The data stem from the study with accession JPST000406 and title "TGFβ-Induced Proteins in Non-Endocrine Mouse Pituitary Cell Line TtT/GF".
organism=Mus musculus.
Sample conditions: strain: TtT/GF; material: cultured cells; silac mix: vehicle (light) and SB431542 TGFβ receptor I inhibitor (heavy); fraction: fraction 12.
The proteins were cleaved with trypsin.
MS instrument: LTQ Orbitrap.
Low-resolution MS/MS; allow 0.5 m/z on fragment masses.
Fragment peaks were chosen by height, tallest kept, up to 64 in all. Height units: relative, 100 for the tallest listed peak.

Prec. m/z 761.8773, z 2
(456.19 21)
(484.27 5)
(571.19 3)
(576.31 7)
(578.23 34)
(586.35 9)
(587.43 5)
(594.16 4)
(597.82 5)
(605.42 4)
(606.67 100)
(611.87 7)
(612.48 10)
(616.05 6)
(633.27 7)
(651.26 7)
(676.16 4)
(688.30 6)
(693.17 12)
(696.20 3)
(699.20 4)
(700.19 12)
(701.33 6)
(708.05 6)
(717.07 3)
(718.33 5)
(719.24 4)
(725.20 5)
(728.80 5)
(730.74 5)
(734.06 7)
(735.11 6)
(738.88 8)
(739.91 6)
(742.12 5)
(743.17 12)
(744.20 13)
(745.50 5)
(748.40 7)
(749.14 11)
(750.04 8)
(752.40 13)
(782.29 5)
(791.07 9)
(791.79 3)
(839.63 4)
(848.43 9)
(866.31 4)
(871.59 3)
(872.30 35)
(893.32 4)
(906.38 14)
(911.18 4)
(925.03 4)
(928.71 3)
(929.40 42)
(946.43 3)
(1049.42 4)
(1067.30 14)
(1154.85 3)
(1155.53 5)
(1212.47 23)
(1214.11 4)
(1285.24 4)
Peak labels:
y4: 456.19
y6: 612.48
y8: 872.30
y9: 929.40
y11: 1155.53
y11 2+: 578.23
y12: 1212.47
y12 2+: 606.67
b5: 594.16
b6: 651.26
b7: 748.40
b8: 911.18
b10: 1067.30
b5-H2O: 576.31
b6-H2O: 633.27
b8-H2O: 893.32
b10-H2O: 1049.42
Matches: {"FYGPEGPYGVFAGR[Label:13C(6)]": "99%"}
Modifications: a heavy SILAC label on R14 | Elemental formula: C67[13C]6H97N17O19 | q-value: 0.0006 | Species: Mus musculus | Neutral mass: 1521.740 Da | Order not fixed by the main ion series: F1-Y2, P4-E5, G9-V10, F11-R14